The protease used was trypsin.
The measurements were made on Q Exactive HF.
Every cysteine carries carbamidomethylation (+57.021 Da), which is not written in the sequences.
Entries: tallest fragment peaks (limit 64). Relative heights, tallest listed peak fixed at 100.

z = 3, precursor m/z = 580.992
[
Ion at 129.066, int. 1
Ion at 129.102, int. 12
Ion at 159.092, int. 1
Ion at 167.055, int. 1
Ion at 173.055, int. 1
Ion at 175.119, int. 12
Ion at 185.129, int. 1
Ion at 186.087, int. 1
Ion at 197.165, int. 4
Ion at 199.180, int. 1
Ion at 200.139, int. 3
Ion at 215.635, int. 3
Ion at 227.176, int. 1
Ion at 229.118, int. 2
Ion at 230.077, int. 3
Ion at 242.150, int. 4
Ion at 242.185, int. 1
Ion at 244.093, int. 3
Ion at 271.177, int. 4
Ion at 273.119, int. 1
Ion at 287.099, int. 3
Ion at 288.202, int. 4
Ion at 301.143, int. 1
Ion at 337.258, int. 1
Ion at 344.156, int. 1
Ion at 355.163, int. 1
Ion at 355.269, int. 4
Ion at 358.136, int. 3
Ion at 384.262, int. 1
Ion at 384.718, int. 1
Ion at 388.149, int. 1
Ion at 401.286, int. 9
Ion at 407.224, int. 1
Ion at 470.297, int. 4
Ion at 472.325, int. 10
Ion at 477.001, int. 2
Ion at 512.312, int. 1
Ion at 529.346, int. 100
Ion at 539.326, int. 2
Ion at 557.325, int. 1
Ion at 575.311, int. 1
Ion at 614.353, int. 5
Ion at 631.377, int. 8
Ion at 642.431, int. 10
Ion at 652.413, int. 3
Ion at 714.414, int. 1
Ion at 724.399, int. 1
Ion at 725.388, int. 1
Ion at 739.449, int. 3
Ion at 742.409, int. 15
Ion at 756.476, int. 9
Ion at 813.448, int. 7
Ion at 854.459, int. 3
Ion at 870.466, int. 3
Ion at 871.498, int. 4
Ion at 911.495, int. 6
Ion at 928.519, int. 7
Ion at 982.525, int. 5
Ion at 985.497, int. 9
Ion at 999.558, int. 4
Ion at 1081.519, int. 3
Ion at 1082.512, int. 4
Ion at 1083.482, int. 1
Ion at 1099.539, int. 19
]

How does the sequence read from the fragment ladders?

The precursor has m/z 580.992 and charge 3+, which gives a neutral mass of 1739.954 Da.

The y series goes from the C-terminus, and its starting value is water plus a proton (19.018):
y1 175.119: +156.101 = R
y2 288.202: +113.083 = L/I
y3 401.286: +113.084 = L/I
y4 472.325: +71.039 = A
y5 529.346: +57.021 = G
y6 642.431: +113.085 = L/I
y7 756.476: +114.045 = N
y8 871.498: +115.022 = D
y9 928.519: +57.021 = G
y10 999.558: +71.039 = A
Last y ion to whole peptide (MH+): 741.40 = a gap (residues unknown)

Reading the b ions from the N-terminus, with a proton (1.007) as the start:
b2 242.185: +241.178 = a gap that fits K + L/I (order open)
b3 355.269: +113.084 = L/I
b4 470.297: +115.028 = D
b5 557.325: +87.028 = S
b6 614.353: +57.028 = G
b7 742.409: +128.056 = Q
b8 813.448: +71.039 = A
b9 870.466: +57.018 = G
b10 985.497: +115.031 = D
b11 1099.539: +114.042 = N

These steps get as far as [gap 241.178]LDSGQAGDNLGALLR, leaving the gaps open. Read L as L or I.

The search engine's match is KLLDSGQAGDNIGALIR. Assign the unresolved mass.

KL accounts for the 241.178 gap (calc. 241.179).
Peptide mass: 1739.953 Da (calculated).

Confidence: secure
What each peak is: 175.12 -> y1, 288.20 -> y2, 401.29 -> y3, 472.33 -> y4, 529.35 -> y5, 642.43 -> y6, 756.48 -> y7, 871.50 -> y8, 928.52 -> y9, 999.56 -> y10, 242.19 -> b2, 355.27 -> b3, 470.30 -> b4, 557.33 -> b5, 614.35 -> b6, 742.41 -> b7, 813.45 -> b8, 407.22 -> b8++, 870.47 -> b9, 985.50 -> b10, 1099.54 -> b11, 271.18 -> y2-NH3, 384.26 -> y3-NH3, 512.31 -> y5-NH3, 739.45 -> y7-NH3, 911.50 -> y9-NH3, 982.53 -> y10-NH3, 337.26 -> b3-H2O, 539.33 -> b5-H2O, 724.40 -> b7-H2O, 725.39 -> b7-NH3, 1081.52 -> b11-H2O, 1082.51 -> b11-NH3, 714.41 -> a7, 575.31 -> precursor-NH3+++, 129.07 -> int. AG, 173.06 -> int. GD, 185.13 -> int. AL, 186.09 -> int. GQ, 199.18 -> int. LL-CO, 227.18 -> int. LL, 229.12 -> int. LD, 230.08 -> int. DN, 242.15 -> int. IGA, 244.09 -> int. AGD, 273.12 -> int. SGQ, 287.10 -> int. GDN, 344.16 -> int. SGQA, 358.14 -> int. AGDN, 388.15 -> int. DSGQ